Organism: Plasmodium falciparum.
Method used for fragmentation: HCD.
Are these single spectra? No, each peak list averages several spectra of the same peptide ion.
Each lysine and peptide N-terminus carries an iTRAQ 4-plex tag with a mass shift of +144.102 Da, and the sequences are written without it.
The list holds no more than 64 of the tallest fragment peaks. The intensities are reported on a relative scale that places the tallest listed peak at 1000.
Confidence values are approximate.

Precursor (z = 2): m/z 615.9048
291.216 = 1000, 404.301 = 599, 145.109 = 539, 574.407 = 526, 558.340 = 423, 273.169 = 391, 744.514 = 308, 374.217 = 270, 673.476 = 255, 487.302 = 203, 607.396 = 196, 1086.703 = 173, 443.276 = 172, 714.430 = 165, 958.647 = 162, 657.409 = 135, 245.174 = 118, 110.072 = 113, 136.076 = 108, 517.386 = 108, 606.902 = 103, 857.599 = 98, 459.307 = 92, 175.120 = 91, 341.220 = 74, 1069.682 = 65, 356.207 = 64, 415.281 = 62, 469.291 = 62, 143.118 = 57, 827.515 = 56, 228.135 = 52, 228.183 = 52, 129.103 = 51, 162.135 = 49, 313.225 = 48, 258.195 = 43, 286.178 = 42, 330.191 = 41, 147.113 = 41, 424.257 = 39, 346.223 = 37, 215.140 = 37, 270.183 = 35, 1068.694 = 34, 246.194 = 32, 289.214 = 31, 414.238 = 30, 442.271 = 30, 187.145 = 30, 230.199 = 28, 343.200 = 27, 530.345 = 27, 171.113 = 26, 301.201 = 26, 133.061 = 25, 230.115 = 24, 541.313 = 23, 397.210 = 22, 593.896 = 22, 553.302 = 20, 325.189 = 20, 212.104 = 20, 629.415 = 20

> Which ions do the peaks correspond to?
291.216 = y1, 404.301 = y2, 517.386 = y3, 574.407 = y4, 673.476 = y5, 744.514 = y6, 857.599 = y7, 958.647 = y8, 273.169 = b1, 374.217 = b2, 487.302 = b3, 558.340 = b4, 657.409 = b5, 714.430 = b6, 827.515 = b7, 356.207 = b2-H2O, 469.291 = b3-H2O, 541.313 = b4-NH3, 245.174 = a1, 346.223 = a2, 459.307 = a3, 530.345 = a4, 629.415 = a5, 606.902 = prec-H2O++, 607.396 = prec-NH3++, 143.118 = int. AV-CO, 171.113 = int. AV, 187.145 = int. TI-CO, 215.140 = int. TI, 228.135 = int. AVG, 270.183 = int. VGI, 286.178 = int. TIA, 341.220 = int. IAVG, 145.109 = intact tag

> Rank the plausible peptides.
QTIAVGIIK [firm]

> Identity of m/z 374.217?
m/z 374.217 = b2; the first 2 residues (QT), charge 1+.